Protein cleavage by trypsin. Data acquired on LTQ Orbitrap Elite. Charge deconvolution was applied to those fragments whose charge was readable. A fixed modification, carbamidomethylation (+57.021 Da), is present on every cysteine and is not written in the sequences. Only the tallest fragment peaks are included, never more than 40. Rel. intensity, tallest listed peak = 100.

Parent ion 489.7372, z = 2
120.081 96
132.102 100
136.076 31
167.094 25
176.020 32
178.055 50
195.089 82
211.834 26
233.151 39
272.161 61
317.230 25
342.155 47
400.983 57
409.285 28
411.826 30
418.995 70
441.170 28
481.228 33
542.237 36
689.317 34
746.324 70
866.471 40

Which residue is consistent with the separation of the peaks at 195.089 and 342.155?
Difference 147.066, in line with phenylalanine (F) (residue mass 147.068).

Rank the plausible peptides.
1) GHFEAFGTL	firm

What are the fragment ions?
132.102  y1
233.151  y2
195.089  b2
342.155  b3
542.237  b5
746.324  b7
272.161  y3-H2O
167.094  a2
481.228  p-NH3²⁺
120.081  immonium F

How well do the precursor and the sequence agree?
The theoretical value, m/z 489.7376, yields a relative error of -0.9 ppm.

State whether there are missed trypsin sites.
No site was missed.

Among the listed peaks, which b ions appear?
b2, b3, b5 and b7.